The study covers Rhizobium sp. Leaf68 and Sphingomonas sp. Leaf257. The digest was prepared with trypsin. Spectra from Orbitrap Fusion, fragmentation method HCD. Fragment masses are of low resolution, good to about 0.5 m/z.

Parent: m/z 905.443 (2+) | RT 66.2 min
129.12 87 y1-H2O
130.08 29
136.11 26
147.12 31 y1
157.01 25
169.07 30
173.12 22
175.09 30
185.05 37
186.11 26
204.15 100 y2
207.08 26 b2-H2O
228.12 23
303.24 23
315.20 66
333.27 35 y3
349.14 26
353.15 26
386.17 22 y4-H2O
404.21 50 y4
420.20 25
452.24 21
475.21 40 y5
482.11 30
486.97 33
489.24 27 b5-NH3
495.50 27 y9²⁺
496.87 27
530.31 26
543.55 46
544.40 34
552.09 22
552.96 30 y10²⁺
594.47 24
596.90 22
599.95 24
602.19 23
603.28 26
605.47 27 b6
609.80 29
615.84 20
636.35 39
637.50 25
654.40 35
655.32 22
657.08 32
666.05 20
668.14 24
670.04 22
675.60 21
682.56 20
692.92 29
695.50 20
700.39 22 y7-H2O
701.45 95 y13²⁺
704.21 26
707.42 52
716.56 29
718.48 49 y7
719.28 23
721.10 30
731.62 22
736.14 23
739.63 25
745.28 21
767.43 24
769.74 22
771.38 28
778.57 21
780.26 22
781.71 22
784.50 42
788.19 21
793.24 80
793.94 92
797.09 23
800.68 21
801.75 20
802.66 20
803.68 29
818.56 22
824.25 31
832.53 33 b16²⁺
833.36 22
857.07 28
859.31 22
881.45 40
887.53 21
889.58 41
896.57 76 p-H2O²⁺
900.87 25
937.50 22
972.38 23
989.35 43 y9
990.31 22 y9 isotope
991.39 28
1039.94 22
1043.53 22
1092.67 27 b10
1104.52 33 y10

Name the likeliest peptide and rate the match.
[Gln->pyro-Glu]-QLPSPVTDRDGWAAEGK
Confidence: 99%

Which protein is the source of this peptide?
Glutamate dehydrogenase (SB4_11850, A0A147ISF8, Sphingomonas sanguinis), residues 789 to 805; it is shared, with other genes numbering 3.

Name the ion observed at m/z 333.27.
The signal at m/z 333.27 corresponds to y3, namely the last 3 residues (EGK), charge 1+.

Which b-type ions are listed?
b6, b10 and b16.